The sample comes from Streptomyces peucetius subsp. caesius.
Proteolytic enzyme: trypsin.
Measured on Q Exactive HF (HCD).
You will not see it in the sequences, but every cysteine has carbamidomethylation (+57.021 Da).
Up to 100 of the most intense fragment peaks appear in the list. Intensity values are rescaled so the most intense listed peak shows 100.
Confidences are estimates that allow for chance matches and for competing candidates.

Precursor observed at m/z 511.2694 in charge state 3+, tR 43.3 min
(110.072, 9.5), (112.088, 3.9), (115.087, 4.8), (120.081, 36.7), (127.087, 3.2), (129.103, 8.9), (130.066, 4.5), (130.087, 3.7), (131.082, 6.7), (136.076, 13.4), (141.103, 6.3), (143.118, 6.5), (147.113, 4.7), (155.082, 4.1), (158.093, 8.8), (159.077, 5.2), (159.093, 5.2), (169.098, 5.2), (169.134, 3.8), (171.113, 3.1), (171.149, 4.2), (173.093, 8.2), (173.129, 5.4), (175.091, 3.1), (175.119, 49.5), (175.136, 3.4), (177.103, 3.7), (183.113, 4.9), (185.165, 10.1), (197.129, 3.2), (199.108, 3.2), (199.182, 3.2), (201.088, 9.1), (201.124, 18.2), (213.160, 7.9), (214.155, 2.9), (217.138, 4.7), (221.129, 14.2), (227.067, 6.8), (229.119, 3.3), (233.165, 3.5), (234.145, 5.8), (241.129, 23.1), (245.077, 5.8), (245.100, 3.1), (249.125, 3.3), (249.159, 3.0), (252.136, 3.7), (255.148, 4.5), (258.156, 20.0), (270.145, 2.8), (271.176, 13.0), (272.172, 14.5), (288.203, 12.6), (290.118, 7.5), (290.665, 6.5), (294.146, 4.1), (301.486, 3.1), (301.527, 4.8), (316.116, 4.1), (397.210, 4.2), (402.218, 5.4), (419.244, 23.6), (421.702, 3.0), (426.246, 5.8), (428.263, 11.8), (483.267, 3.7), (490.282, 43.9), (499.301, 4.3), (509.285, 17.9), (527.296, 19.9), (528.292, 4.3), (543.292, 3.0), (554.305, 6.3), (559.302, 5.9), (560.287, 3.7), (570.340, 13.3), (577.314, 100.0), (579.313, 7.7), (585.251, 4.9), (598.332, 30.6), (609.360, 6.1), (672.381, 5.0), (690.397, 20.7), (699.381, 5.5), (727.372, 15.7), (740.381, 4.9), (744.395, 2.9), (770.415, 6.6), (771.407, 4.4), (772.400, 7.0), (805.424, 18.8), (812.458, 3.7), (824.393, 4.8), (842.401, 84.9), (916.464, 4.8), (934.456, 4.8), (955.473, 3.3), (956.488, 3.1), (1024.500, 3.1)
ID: TRPATAEDLSAMLR
Certainty: 0.99
Modified residues: none
Theoretical neutral mass: 1530.7824 Da
Measured neutral mass: 1530.786 Da
Labelled peaks: y1 (175.119), y2 (288.203), y3 (419.244), y4 (490.282), y5 (577.314), y6 (690.397), y7 (805.424), b2 (258.156), b4 (426.246), b5 (527.296), b6 (598.332), b7 (727.372), b8 (842.401), b8++ (421.702), y1-NH3 (158.093), y2-NH3 (271.176), y3-NH3 (402.218), y5-H2O (559.302), y5-NH3 (560.287), y6-H2O (672.381), y8-H2O (916.464), b2-NH3 (241.129), b5-H2O (509.285), b5-H2O++ (255.148), b6-H2O++ (290.665), b8-H2O (824.393), b10-H2O (1024.500), a5 (499.301), a6 (570.340), a7 (699.381), internal SA-CO (131.082), internal PA-CO (141.103), internal AT-H2O (155.082), internal SA (159.077), internal PA (169.098), internal AT (173.093), internal LS-CO (173.129), internal LS-H2O (183.113), internal AE (201.088), internal LS (201.124), internal ED-H2O (227.067), internal DL (229.119), internal ED (245.077), internal PAT-H2O (252.136), internal PAT (270.145), internal SAM (290.118), internal AED (316.116), internal PATAED (585.251), Imm-R-NH3 (112.088)